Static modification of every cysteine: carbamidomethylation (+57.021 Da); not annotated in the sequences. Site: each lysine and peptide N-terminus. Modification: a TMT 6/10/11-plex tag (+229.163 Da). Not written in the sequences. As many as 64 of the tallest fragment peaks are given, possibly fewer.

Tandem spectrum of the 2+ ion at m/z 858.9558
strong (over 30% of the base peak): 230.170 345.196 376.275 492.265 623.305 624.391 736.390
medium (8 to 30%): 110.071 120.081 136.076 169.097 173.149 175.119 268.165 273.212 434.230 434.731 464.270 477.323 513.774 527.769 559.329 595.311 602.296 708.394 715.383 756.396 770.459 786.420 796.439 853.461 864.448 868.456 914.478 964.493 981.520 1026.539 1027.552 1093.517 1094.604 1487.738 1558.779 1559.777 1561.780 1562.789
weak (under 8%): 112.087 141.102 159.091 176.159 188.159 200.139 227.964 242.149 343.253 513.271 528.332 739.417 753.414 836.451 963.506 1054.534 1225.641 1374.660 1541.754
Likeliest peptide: DFMIQGGDFTK - confident
Elemental formula: C72[13C]8H123N15[15N]2O22S | Precursor error: +0.7 ppm | Share of listed intensity explained: 59% | Bonds covered: 10 of 10 | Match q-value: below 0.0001 | Residues whose order the peaks leave open: none
Labelled peaks: 230.170 cleaved tag, 623.305 b3, 492.265 b2, 345.196 b1, 624.391 y3, 376.275 y1, 736.390 b4, 853.461 y6, 1093.517 b8, 595.311 a3, 464.270 a2, 864.448 b5, 477.323 y2, 981.520 y7, 120.081 F immonium, 964.493 y7-NH3, 708.394 a4, 1094.604 y8, 796.439 y5, 963.506 y7-H2O, 242.149 int. IQ, 739.417 y4, 1225.641 y9, 836.451 a5

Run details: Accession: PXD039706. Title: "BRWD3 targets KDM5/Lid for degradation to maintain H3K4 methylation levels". This one is from Drosophila melanogaster. Conditions of this sample: material: embryos; time: 18-24 h after egg laying; extract: anti-HA immunoprecipitation; mixed conditions: BRWD3-HA IP and Oregon-R control IP, 3 replicates each. Enzyme used for proteolysis: trypsin. Mass spectrometer Orbitrap Fusion, fragmentation HCD.